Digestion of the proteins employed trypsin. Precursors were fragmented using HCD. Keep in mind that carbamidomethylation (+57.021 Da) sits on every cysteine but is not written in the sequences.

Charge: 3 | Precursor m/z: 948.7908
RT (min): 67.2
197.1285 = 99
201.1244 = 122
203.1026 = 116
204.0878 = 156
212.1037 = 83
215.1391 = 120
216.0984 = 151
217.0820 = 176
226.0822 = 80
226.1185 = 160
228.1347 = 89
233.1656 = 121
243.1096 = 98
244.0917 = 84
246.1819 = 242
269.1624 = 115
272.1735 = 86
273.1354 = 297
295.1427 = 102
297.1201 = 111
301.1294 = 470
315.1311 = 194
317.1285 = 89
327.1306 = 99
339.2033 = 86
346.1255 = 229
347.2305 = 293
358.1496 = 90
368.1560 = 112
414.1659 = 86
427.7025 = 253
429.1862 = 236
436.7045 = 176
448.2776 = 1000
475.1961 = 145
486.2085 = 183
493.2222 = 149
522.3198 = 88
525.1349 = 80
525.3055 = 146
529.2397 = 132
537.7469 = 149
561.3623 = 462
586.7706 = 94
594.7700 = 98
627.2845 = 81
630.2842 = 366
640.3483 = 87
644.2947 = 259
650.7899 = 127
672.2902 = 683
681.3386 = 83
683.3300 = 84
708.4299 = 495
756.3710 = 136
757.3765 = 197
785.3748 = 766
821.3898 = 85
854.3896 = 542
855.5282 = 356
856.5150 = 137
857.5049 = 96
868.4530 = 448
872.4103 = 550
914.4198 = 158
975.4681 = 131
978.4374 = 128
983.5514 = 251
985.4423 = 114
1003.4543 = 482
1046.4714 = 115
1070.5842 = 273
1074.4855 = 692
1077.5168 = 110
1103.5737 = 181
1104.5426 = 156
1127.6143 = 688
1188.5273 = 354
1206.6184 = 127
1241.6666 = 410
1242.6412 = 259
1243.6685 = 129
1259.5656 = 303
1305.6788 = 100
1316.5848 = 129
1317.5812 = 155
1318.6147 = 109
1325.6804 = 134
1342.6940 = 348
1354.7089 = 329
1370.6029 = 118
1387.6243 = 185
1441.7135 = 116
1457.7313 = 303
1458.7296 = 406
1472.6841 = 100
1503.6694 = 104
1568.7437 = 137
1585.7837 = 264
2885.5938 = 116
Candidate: HYGAGWLSMANAGADTNGSQFFITTVK 0.99
Mods: none; Formula: C127H186N34O39S; Precursor mass error: +5.9 ppm; Intensity explained: 71%; Bonds covered: 23 of 26; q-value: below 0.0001; Measured neutral mass: 2843.351 Da; Residues the ladder does not order: H1-Y2, Q20-F21, V26-K27
Matched peaks: 197.13 internal IT-H2O, 201.12 internal LS, 203.10 internal TT, 215.14 internal IT, 216.10 internal TN, 217.08 internal DT, 243.11 internal NAG, 244.09 internal GAD, 246.18 y2, 273.14 a2, 295.14 internal FF, 301.13 b2, 315.13 internal AGAD, 317.13 internal MAN, 347.23 y3, 358.15 b3, 427.70 b8-H2O(2+), 429.19 b4, 436.70 b8(2+), 448.28 y4, 486.21 b5, 493.22 b9-H2O(2+), 537.75 b10(2+), 561.36 y5, 594.77 b11(2+), 630.28 b12(2+), 644.29 a6, 672.29 b6, 708.43 y6, 756.37 y14-NH3(2+), 757.38 a7, 785.37 b7, 854.39 b8-H2O, 872.41 b8, 983.55 y8, 985.44 b9-H2O, 1003.45 b9, 1070.58 y9, 1074.49 b10, 1127.61 y10, 1188.53 b11, 1241.67 y11, 1259.57 b12, 1316.58 b13, 1317.58 b13 isotope, 1325.68 y12-NH3, 1342.69 y12, 1370.60 b14-NH3, 1387.62 b14, 1457.73 y13, 1458.73 y13 isotope, 1568.74 y15-NH3, 1585.78 y15